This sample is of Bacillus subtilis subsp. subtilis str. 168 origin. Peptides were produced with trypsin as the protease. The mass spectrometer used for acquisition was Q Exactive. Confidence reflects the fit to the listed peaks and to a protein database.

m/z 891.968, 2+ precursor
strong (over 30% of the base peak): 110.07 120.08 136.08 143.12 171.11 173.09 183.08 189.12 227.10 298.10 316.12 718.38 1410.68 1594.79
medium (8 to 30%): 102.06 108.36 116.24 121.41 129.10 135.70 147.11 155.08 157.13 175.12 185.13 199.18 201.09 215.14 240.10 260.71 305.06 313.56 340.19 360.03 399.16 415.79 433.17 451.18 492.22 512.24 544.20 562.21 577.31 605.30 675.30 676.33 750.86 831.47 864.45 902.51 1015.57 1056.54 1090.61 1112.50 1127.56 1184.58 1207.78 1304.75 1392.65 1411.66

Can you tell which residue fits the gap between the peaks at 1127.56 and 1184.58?
gap=57.02; residue=glycine (G); residue mass=57.02

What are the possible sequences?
{"EADYTLLLHAGPEIAVA": "firm"}

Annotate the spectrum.
102.06 a1 | 110.07 immonium H | 136.08 immonium Y | 155.08 int. GP | 157.13 int. IA-CO | 171.11 y2-H2O | 173.09 a2 | 183.08 b2-H2O | 185.13 int. IA | 189.12 y2 | 201.09 b2 | 215.14 int. TL | 227.10 int. PE | 298.10 b3-H2O | 316.12 b3 | 340.19 int. PEI | 451.18 int. ADYT | 562.21 b5-H2O | 675.30 b6-H2O | 864.45 y9 | 1056.54 b9 | 1090.61 y11 | 1127.56 b10 | 1184.58 b11 | 1304.75 y13 | 1410.68 b13 | 1594.79 b15